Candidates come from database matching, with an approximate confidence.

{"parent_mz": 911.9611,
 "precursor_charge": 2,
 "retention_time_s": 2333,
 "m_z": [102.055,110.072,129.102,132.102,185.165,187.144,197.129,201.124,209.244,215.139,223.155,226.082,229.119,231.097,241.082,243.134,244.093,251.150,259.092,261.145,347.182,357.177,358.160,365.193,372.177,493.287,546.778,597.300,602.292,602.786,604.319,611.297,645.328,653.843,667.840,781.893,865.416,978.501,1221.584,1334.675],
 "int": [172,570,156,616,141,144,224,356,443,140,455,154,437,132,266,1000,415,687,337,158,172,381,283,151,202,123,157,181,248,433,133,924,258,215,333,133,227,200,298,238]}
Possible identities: {"HLNKEQDLNEIVEEL": "very strong, 99%"}
Modifications: none; Molecular formula: C78H127N21O29; Monoisotopic mass: 1821.9109 Da; Share of listed intensity explained: 83%; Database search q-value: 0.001
What each peak is:
102.055: immonium E
110.072: immonium H
132.102: y1
201.124: int(DL-CO)
223.155: a2
229.119: int(DL)
231.097: int(EE-CO)
241.082: int(EE-H2O)
243.134: y2-H2O
244.093: int(QD)
251.150: b2
259.092: int(EE)
261.145: y2
347.182: b3-H2O
357.177: int(QDL)
358.160: int(VEE)
365.193: b3
372.177: y3-H2O
493.287: b4
546.778: b9++
602.292: b10-H2O++
602.786: b10-NH3++
604.319: b5-H2O
611.297: b10++
667.840: b11++
781.893: b13++
865.416: b7
978.501: b8
1221.584: b10
1334.675: b11

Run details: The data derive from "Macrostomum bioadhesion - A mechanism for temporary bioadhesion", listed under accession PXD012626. The sample was taken from Macrostomum lignano. The sample was digested using chymotrypsin. Fragmentation: HCD; instrument: Q Exactive.